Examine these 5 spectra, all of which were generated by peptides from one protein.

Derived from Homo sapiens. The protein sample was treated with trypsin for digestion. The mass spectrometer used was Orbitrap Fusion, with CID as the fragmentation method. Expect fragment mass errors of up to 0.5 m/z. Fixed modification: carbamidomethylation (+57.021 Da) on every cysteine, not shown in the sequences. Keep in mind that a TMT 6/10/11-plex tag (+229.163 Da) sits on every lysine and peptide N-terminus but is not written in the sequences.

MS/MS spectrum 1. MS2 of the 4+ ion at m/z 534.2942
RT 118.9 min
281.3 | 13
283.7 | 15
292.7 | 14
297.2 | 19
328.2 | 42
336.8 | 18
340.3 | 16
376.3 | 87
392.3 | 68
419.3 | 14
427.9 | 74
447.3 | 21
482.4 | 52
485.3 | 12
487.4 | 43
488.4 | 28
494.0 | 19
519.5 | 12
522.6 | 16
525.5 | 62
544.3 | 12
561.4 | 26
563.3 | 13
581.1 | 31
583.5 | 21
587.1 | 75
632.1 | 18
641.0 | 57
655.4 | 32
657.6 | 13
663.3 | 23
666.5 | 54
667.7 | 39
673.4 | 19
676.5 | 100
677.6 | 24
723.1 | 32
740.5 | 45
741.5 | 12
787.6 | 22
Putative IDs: {"GLSPAQADSQFLENAK": "99%"}
Explained peaks:
281.3,y_3++
376.3,y_1
447.3,y_2
485.3,b_8++
487.4,b_3
561.4,y_3
583.5,y_8++
632.1,y_9-H2O++
641.0,y_9++
655.4,b_5
657.6,b_11-H2O++
666.5,b_11++
673.4,y_4-NH3
676.5,y_10++
723.1,b_12++
740.5,y_11++
787.6,b_13++

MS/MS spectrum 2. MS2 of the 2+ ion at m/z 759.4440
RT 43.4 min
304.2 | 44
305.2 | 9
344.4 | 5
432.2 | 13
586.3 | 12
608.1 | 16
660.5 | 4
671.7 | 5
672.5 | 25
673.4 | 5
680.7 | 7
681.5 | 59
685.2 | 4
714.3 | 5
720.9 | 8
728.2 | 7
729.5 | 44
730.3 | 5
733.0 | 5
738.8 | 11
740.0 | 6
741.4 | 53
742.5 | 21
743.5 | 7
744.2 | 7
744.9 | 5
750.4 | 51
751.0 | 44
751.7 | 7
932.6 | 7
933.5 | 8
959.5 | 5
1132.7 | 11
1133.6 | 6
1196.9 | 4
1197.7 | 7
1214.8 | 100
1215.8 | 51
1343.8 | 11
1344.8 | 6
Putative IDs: {"RAEVGKDER": "99%"}
Explained peaks:
304.2,y_2
586.3,b_3
608.1,b_7++
672.5,b_8++
750.4,precursor-H2O++
932.6,y_6
1132.7,y_8
1133.6,y_8 isotope
1196.9,b_7-H2O
1197.7,b_7-NH3
1214.8,b_7
1215.8,b_7 isotope
1343.8,b_8
1344.8,b_8 isotope

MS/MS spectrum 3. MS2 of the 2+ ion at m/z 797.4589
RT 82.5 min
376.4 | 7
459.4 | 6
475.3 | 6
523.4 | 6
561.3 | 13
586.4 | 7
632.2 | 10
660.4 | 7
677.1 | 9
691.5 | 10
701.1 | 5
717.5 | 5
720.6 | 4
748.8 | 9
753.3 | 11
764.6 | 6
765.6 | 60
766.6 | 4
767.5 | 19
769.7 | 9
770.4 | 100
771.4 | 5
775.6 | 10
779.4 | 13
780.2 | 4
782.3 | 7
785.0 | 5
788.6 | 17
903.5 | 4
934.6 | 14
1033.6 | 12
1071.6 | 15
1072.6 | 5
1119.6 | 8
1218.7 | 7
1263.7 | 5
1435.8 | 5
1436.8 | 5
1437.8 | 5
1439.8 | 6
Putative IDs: {"TTEVGSVSEVK": "99%"}
Explained peaks:
376.4,y_1
475.3,y_2
561.3,b_3
586.4,y_3-H2O
632.2,y_10++
660.4,b_4
691.5,y_4
717.5,b_5
788.6,precursor-H2O++
903.5,b_7
934.6,y_7
1033.6,y_8
1119.6,b_9
1218.7,b_10
1263.7,y_10

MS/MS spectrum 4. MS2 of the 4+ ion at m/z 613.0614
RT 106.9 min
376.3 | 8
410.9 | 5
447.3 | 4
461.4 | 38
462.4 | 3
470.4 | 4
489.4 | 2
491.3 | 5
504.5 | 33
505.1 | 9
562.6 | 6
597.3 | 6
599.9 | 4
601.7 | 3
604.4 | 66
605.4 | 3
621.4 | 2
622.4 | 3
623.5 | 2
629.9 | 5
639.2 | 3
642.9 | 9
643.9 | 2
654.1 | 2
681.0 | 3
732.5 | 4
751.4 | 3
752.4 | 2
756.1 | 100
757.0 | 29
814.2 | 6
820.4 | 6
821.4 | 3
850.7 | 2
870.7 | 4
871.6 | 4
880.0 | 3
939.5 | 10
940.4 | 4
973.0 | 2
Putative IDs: {"NFMESTPEPRPNEWEK": "99%"}
Explained peaks:
376.3,y_1
491.3,b_2
504.5,y_10+++
622.4,b_3
642.9,y_8++
751.4,b_4
756.1,y_10++
880.0,b_13++
939.5,b_6
940.4,b_6 isotope
973.0,b_14++

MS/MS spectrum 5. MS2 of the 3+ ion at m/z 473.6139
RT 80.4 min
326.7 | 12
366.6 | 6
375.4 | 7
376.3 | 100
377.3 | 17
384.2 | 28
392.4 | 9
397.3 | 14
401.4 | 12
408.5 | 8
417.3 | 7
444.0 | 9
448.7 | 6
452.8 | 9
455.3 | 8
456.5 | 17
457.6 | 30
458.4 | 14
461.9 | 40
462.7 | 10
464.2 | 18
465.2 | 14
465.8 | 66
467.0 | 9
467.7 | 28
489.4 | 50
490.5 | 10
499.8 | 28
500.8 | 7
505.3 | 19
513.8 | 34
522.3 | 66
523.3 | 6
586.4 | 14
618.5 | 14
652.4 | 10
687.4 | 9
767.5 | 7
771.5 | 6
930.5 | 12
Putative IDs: {"EVQTNELK": "99%"}
Explained peaks:
366.6,y_4++
376.3,y_1
377.3,y_1 isotope
392.4,b_5-H2O++
401.4,b_5++
417.3,y_5++
465.8,b_6++
467.7,precursor-H2O+++
489.4,y_2
490.5,y_2 isotope
522.3,b_7++
586.4,b_3
618.5,y_3
687.4,b_4
930.5,b_6

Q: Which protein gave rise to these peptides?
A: Band 4.1-like protein 2 (EPB41L2, O43491).

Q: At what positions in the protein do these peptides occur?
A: TTEVGSVSEVK (2-12), EVQTNELK (196-203), GLSPAQADSQFLENAK (384-399), NFMESTPEPRPNEWEK (654-669), RAEVGKDER (695-703).

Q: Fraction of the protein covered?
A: A total of 60 of 1005 residues (6%).